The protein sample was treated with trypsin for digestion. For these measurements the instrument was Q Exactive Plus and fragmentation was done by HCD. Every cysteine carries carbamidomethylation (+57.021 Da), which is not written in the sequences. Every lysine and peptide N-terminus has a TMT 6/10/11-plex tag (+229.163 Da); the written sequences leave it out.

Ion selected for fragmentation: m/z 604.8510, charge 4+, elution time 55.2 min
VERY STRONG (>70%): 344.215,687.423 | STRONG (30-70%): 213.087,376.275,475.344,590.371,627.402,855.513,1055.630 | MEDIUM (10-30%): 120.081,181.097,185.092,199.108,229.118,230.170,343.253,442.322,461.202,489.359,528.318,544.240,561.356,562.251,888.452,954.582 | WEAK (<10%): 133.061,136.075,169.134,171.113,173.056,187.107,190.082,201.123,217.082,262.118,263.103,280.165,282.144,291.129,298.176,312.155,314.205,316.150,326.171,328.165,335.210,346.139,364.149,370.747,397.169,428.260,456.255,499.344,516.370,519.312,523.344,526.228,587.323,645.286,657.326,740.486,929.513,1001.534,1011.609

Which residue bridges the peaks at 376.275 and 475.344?
A residue mass of 99.068, that of valine (V), matches the observed gap of 99.069.

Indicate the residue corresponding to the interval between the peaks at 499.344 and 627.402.
Gap: 128.058 | Match: glutamine (Q) | Residue mass: 128.059

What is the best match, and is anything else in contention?
LVGQLDVTPTFDTIPDVK (prob. 99%)

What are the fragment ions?
120.081,Imm-F
171.113,internal TP-CO
181.097,internal TP-H2O
185.092,internal PD-CO
199.108,internal TP
201.123,internal VT
213.087,internal PD
217.082,internal DT
229.118,internal LD
230.170,tag ion
263.103,internal FD
280.165,internal VTP-H2O
298.176,internal VTP
312.155,internal PDV
316.150,internal DVT
326.171,internal IPD
335.210,y4-H2O²⁺
343.253,b1
344.215,y4²⁺
346.139,internal TFD-H2O
364.149,internal TFD
376.275,y1
442.322,b2
461.202,internal PTFD
475.344,y2
499.344,b3
562.251,internal PTFDT
590.371,y3
627.402,b4
687.423,y4
740.486,b5
855.513,b6
954.582,b7
1055.630,b8

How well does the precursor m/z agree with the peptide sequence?
theoretical_mz=604.8489; error=+3.4 ppm.

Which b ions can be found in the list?
b1, b2, b3, b4, b5, b6, b7 and b8.